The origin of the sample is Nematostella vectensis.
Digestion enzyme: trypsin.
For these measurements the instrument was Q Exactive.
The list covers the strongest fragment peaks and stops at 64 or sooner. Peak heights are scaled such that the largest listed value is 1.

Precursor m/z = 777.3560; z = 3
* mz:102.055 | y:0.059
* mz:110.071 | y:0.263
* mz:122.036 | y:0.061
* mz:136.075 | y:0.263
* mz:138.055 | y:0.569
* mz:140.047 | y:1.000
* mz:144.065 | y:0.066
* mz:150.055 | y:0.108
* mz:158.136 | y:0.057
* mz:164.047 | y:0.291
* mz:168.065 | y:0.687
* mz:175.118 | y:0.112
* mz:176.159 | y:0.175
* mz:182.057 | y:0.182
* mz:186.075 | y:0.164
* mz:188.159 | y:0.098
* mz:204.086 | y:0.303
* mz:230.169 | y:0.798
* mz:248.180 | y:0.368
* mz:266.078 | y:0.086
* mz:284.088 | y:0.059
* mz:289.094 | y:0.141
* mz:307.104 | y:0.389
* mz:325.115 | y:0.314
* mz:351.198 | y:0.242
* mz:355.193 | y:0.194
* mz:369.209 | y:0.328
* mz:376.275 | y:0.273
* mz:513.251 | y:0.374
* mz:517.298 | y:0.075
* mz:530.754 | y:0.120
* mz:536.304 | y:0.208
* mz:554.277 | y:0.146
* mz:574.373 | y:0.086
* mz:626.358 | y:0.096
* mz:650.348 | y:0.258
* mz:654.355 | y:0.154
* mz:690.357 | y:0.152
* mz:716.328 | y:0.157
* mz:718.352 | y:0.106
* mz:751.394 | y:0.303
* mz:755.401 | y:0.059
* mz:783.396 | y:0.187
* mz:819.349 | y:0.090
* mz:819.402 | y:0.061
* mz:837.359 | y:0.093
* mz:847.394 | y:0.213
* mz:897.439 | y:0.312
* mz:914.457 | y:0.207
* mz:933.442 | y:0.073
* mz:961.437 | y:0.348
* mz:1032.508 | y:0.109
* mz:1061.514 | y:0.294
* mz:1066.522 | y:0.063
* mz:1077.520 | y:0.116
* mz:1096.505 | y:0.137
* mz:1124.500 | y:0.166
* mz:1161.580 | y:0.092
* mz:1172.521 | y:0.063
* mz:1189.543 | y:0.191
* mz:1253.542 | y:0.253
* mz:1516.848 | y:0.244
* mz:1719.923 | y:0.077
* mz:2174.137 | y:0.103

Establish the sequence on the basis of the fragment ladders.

Precursor at m/z 777.3560 and 3+, hence neutral mass 2329.046 Da.

y series, reading in from the C-terminus, initial value water plus a proton (19.018):
y1 376.275: +357.257 = K(+229.16)
y2 536.304: +160.029 = C(+57.02)
y3 650.348: +114.044 = N
y4 751.394: +101.046 = T
y5 914.457: +163.063 = Y
y6 1077.520: +163.063 = Y
MH+ exceeds the last y ion by 1252.53, corresponding to a gap of unknown composition

Stepping through the b ions from the N-terminus, beginning from a proton (1.007):
b ion 718.352: +717.345 = a gap of unknown composition
b ion 847.394: +129.042 = E
b ion 961.437: +114.043 = N
b ion 1124.500: +163.063 = Y
b ion 1253.542: +129.042 = E

These singly charged ions give only part of the sequence: [717.345]ENYEYYTNC(+57.02)K(+229.16).

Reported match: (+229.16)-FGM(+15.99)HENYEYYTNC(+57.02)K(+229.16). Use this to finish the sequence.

Gap 717.345 -> (+229.16)-FGM(+15.99)H (717.347)
Peptide mass: 2329.055 Da (calculated).

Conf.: near certain, 99%
Ion assignments:
imm. E	102.055
imm. H	110.071
imm. Y	136.075
cleaved tag	230.169
y1	376.275
b3-CH4SO	517.298
y6-NH3^2+	530.754
y2	536.304
y3	650.348
b4-CH4SO	654.355
a4	690.357
b4	718.352
y4	751.394
b5-CH4SO	783.396
a5	819.402
b5	847.394
y5-NH3	897.439
y5	914.457
a6	933.442
b6	961.437
y6	1077.520
a7	1096.505
b7	1124.500
y7-NH3	1189.543
b8	1253.542